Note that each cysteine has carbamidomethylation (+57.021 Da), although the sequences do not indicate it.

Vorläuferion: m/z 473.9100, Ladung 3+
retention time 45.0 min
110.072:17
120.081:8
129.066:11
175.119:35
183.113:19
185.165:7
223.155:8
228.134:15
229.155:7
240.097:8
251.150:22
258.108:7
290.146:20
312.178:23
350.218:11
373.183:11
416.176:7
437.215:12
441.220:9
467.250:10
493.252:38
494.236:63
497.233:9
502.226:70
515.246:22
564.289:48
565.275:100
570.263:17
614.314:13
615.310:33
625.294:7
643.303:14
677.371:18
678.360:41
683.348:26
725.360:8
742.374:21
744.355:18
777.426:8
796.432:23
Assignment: GAVSAEQVIAGFN(deam)R [99%]
PTMs: deamidation on N13
Theoretical neutral mass: 1418.7154 Da
Error: -5.1 ppm
Explained intensity: 51%
Bonds covered: 10 of 13
Protein match: Prefoldin subunit 2 (PFDN2, Q9UHV9)
Peak labels:
110.072:17 (?)
120.081:8 (F immonium)
129.066:11 (b2)
175.119:35 (y1)
183.113:19 (?)
185.165:7 (?)
223.155:8 (?)
228.134:15 (b3)
229.155:7 (?)
240.097:8 (int EQ-H2O)
251.150:22 (?)
258.108:7 (int EQ)
290.146:20 (y2)
312.178:23 (?)
350.218:11 (?)
373.183:11 (?)
416.176:7 (int SAEQ)
437.215:12 (y3)
441.220:9 (?)
467.250:10 (?)
493.252:38 (?)
494.236:63 (y4)
497.233:9 (b6-H2O)
502.226:70 (?)
515.246:22 (b6)
564.289:48 (?)
565.275:100 (y5)
570.263:17 (?)
614.314:13 (?)
615.310:33 (a7)
625.294:7 (b7-H2O)
643.303:14 (b7)
677.371:18 (?)
678.360:41 (y6)
683.348:26 (?)
725.360:8 (?)
742.374:21 (b8)
744.355:18 (?)
777.426:8 (y7)
796.432:23 (?)

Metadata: Source species: Homo sapiens. Cleavage enzyme: trypsin. Note that fragmentation was by HCD.